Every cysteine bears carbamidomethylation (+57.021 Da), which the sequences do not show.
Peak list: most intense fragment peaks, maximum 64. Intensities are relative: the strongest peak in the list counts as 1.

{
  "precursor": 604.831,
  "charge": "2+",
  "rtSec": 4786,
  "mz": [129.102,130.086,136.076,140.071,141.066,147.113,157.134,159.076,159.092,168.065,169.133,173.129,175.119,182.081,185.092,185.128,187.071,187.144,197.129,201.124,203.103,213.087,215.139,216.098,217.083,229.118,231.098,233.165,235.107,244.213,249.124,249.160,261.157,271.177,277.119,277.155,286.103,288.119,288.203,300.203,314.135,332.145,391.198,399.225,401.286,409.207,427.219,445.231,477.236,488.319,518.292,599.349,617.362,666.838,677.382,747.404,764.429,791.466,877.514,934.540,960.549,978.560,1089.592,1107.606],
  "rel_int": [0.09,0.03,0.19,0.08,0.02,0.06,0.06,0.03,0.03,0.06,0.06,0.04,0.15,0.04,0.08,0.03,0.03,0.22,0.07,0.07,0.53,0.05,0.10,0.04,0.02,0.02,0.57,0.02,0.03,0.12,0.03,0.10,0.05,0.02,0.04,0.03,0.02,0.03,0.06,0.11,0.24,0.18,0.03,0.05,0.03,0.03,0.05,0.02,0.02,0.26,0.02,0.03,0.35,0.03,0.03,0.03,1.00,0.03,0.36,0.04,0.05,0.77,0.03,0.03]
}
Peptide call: TETLFESLLR
ID confidence: 0.99
Calculated mass: 1207.6449 Da; Share of listed intensity explained: 76%; Bond coverage: 9 of 9; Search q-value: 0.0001; Protein's organism: Entamoeba histolytica; Order not fixed by the main ion series: none
Explained peaks:
y6 764.429
y8 978.560
b2 231.098
a2 203.103
y7 877.514
y5 617.362
y4 488.319
b3-H2O 314.135
internal-TL-CO 187.144
b3 332.145
y1 175.119
internal-TL 215.139
internal-TL-H2O 197.129
internal-SL 201.124
y2 288.203
b2-H2O 213.087
b4-H2O 427.219
y8-H2O 960.549
internal-SL-CO 173.129
internal-FE 277.119
y3 401.286
y5-H2O 599.349
y9 1107.606
y6-NH3 747.404
internal-FE-CO 249.124
y9-H2O 1089.592
internal-ES 217.083
y2-NH3 271.177
b4 445.231
internal-LFES 477.236

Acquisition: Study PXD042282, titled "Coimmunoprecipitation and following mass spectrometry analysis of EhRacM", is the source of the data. Organism: Entamoeba histolytica HM-1:IMSS. Sample details: strain: HM-1:IMSS; material: trophozoites; genotype: empty vector (pEhEx-HA mock); treatment: DSP crosslinking; medium: BIS medium; extract: anti-HA co-immunoprecipitation eluate. Digestion protease: trypsin. Measured on Orbitrap Fusion Lumos.